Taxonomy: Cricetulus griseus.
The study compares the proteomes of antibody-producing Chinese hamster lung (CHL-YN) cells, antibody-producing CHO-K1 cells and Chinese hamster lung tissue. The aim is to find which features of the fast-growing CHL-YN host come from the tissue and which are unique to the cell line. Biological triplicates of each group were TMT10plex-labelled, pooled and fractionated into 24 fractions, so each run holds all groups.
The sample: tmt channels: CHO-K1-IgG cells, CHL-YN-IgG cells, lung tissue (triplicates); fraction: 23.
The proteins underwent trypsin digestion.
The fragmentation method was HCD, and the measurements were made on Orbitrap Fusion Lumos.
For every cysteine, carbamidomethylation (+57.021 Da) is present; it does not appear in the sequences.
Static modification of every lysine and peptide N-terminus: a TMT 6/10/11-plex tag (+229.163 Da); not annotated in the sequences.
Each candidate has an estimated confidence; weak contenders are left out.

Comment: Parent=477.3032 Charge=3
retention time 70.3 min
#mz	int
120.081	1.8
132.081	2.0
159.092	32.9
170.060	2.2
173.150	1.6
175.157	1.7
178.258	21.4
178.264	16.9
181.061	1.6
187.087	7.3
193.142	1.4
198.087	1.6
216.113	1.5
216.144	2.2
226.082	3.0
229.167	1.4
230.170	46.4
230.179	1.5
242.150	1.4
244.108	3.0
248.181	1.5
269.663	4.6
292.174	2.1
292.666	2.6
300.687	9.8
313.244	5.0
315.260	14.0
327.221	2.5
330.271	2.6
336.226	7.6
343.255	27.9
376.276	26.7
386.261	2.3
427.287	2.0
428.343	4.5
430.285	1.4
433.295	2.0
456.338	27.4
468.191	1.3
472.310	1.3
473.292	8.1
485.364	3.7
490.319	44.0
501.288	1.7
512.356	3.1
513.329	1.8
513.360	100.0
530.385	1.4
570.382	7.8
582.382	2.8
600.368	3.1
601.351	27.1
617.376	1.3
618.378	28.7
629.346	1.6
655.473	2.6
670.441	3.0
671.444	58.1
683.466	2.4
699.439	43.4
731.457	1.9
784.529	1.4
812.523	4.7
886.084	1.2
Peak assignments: [(376.276, "y1 +K"), (490.319, "y2 +N"), (618.378, "y3 +Q"), (731.457, "y4 +I"), (343.255, "b1 +L"), (456.338, "b2 +L"), (513.360, "b3 +G"), (699.439, "b4 +W"), (812.523, "b5 +I"), (472.310, "y2-H2O"), (473.292, "y2-NH3"), (600.368, "y3-H2O"), (601.351, "y3-NH3"), (315.260, "a1"), (428.343, "a2"), (485.364, "a3"), (671.444, "a4"), (784.529, "a5"), (216.113, "int GW-CO"), (242.150, "int IQ"), (244.108, "int GW"), (159.092, "imm W"), (230.170, "cleaved tag")]
Interpretation: LLGWIQNK
ID confidence: almost certain
Mass error: +1.3 ppm; Share of listed intensity explained: 78%; Backbone bonds with an ion: 7 of 7; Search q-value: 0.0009; Precursor neutral mass: 1428.888 Da